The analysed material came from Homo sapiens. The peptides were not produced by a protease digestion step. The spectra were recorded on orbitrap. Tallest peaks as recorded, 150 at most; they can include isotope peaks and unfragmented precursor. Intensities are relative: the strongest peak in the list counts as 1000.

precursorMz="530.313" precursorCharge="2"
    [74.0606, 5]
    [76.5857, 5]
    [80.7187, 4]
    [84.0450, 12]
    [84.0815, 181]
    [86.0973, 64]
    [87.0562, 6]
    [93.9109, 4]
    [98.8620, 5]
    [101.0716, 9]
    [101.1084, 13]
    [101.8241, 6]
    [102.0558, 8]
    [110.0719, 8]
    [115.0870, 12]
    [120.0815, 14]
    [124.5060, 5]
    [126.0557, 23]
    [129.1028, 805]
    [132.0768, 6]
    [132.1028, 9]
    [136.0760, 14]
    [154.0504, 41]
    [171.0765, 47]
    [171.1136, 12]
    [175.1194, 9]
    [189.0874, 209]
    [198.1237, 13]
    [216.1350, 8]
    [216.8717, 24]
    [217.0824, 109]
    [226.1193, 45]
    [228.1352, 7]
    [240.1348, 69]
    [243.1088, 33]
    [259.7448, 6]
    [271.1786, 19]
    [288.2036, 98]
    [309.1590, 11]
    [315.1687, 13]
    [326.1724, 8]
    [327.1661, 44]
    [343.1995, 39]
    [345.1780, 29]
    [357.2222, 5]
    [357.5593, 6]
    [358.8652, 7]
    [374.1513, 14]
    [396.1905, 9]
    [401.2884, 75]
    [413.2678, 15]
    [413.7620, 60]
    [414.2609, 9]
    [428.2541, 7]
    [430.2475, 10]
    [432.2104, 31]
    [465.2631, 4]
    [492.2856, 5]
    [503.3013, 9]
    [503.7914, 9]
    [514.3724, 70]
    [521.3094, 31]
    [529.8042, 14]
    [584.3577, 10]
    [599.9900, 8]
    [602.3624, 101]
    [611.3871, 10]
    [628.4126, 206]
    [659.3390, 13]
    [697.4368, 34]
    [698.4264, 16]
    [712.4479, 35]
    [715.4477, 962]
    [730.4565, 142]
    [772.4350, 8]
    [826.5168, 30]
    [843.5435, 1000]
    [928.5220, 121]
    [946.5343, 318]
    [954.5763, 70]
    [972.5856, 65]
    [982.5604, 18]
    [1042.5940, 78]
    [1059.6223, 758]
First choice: SEKSNLIRI, probability 0.99
Mods: none | Elemental formula: C45H82N14O15 | Theoretical neutral mass: 1058.6084 Da | Backbone bonds with an ion: 8 of 8 | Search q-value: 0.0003 | Measured neutral mass: 1058.611 Da | Order not shown by the fragments: none
Fragment assignments: immonium E-H2O at 84.05; immonium K-NH3 at 84.08; immonium L/I at 86.10; immonium N at 87.06; immonium K at 101.11; immonium E at 102.06; y1 at 132.10; a2 at 189.09; int. KS-H2O at 198.12; int. KS at 216.14; b2 at 217.08; int. NL at 228.14; y2-NH3 at 271.18; y2 at 288.20; int. SNL at 315.17; b3-H2O at 327.17; b3 at 345.18; y3 at 401.29; y7-H2O²⁺ at 413.27; y7-NH3²⁺ at 413.76; y7-NH3²⁺+i at 414.26; int. SNLI at 428.25; b4 at 432.21; y4 at 514.37; precursor-H2O²⁺ at 521.31; y5-NH3 at 611.39; y5 at 628.41; b6 at 659.34; y6-H2O at 697.44; y6-NH3 at 698.43; y6 at 715.45; y7-NH3 at 826.52; y7 at 843.54; b8 at 928.52; y8-H2O at 954.58; y8 at 972.59; precursor at 1059.62